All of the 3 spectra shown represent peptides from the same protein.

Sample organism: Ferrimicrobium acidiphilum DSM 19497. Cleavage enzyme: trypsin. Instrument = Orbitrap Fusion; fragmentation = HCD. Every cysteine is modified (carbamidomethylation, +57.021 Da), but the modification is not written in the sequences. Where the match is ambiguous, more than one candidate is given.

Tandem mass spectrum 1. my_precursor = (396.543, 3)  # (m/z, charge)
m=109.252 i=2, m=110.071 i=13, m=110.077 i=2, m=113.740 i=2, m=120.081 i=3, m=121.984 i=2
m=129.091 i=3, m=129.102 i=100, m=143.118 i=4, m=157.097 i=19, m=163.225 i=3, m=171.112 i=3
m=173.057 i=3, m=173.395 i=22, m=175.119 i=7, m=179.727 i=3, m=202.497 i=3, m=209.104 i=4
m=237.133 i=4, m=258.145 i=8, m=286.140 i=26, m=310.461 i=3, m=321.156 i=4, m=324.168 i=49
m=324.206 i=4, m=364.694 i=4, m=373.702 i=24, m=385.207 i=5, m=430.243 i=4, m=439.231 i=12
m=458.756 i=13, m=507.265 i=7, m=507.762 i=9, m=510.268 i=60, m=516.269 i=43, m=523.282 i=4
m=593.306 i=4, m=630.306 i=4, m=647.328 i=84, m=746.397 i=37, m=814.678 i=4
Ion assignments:
imm. H 110.071
a2 129.102
internal GI-CO 143.118
b2 157.097
internal GI 171.112
internal DG 173.057
y1 175.119
internal HA 209.104
internal VH 237.133
internal DGI 286.140
y2-NH3 321.156
y5^2 324.168
y6-H2O^2 364.694
y6^2 373.702
internal VDGI 385.207
y7^2 430.243
y3 439.231
y8^2 458.756
y4 510.268
y9^2 516.269
y5-NH3 630.306
y5 647.328
y6 746.397
Leading candidate: GVDGIVHATYR
Confidence in the match: near certain, 99%

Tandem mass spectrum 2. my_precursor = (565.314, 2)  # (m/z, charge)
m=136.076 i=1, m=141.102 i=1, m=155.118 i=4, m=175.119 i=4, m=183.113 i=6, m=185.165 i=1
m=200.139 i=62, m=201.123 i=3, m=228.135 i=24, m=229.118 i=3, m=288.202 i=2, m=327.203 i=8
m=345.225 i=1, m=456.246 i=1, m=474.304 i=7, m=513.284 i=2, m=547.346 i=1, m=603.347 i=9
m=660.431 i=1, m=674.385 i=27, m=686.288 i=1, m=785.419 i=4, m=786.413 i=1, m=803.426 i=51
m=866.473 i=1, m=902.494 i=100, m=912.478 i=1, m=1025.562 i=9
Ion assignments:
y1 175.119
a2 200.139
internal VQ[+0.9840]-CO 201.123
b2 228.135
internal VQ[+0.9840] 229.118
y2 288.202
b3 327.203
b4 456.246
y4 474.304
y5 603.347
y6 674.385
y7-H2O 785.419
y7 803.426
y8 902.494
Leading candidate: NIVQ[+0.9840]AESVIR
Confidence in the match: near certain, 99%

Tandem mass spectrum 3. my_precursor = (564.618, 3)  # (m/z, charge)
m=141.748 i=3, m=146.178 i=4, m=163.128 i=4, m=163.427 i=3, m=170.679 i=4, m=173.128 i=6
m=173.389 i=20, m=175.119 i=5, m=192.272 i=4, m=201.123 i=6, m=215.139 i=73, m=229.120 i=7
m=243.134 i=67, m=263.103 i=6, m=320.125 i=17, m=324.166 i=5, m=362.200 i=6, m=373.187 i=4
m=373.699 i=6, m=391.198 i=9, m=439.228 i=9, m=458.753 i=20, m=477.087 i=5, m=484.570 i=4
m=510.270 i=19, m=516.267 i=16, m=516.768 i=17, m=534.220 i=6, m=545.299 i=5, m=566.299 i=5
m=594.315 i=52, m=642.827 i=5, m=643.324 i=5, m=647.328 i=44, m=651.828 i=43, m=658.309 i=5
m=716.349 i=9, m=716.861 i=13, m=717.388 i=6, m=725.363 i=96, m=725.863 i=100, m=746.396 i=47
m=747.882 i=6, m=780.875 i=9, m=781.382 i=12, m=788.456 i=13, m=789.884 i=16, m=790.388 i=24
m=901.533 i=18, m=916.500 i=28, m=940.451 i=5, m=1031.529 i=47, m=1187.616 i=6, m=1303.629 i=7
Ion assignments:
y1 175.119
a2 215.139
b2 243.134
internal FD 263.103
internal FDG 320.125
y5^2 324.166
y6^2 373.699
y3 439.228
y8^2 458.753
y4 510.270
y9^2 516.267
y9^2 isotope 516.768
y11^2 594.315
y12-H2O^2 642.827
y12-H2O^2 isotope 643.324
y5 647.328
y12^2 651.828
y13-H2O^2 716.349
y13^2 725.363
y13^2 isotope 725.863
y6 746.396
y14-H2O^2 780.875
y14-H2O^2 isotope 781.382
y14^2 789.884
y14^2 isotope 790.388
y8 916.500
y9 1031.529
y11 1187.616
Leading candidate: LEFDGVDGIVHATYR
Confidence in the match: near certain, 99%

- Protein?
  Acyl-coenzyme A thioesterase THEM4 (FEAC_08760, A0A0D8FYJ2).

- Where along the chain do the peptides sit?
  LEFDGVDGIVHATYR (19-33), GVDGIVHATYR (23-33), NIVQAESVIR (100-109).

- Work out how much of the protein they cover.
  Coverage: 25 of 140 residues, 18%.